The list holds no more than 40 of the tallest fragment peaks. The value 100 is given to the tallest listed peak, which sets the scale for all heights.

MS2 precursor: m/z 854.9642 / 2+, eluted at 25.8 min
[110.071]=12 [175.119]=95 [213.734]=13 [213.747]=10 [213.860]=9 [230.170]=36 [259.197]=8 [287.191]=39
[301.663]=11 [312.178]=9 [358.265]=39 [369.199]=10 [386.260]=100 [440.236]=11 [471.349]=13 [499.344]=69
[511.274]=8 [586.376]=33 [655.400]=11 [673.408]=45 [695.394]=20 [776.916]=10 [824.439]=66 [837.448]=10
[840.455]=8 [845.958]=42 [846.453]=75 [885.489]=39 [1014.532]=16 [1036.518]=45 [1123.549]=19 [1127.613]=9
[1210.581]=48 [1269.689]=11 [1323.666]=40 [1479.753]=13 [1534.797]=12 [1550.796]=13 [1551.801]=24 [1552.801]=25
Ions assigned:
- 175.119: y1
- 312.178: y2
- 369.199: y3
- 440.236: y4
- 511.274: y5
- 695.394: y7
- 824.439: y8
- 1036.518: y10
- 1123.549: y11
- 1210.581: y12
- 1323.666: y13
- 287.191: b1
- 386.260: b2
- 499.344: b3
- 586.376: b4
- 673.408: b5
- 885.489: b7
- 1014.532: b8
- 1127.613: b9
- 1269.689: b11
- 1534.797: b14
- 655.400: b5-H2O
- 259.197: a1
- 358.265: a2
- 471.349: a3
- 845.958: precursor-H2O^2+
- 846.453: precursor-NH3^2+
- 110.071: imm(H)
- 230.170: whole tag
Best match: (+229.16)-GVISSPDEIAAAGHR (0.99)
PTMs: a TMT 6/10/11-plex tag on the N-terminus | Molecular formula: C70[13C]4H122N21[15N]O24 | Calculated monoisotopic mass: 1707.9107 Da | Backbone bonds with an ion: 13 of 14 | Observed mass: 1707.914 Da

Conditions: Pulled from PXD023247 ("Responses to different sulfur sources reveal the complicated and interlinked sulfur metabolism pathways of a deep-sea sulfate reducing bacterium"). Sample species: Oceanidesulfovibrio marinus. Experimental condition: run type: fraction series; strain: CS1; material: cells. The protein sample was treated with trypsin for digestion. Mass spectrometer Q Exactive Plus, fragmentation HCD.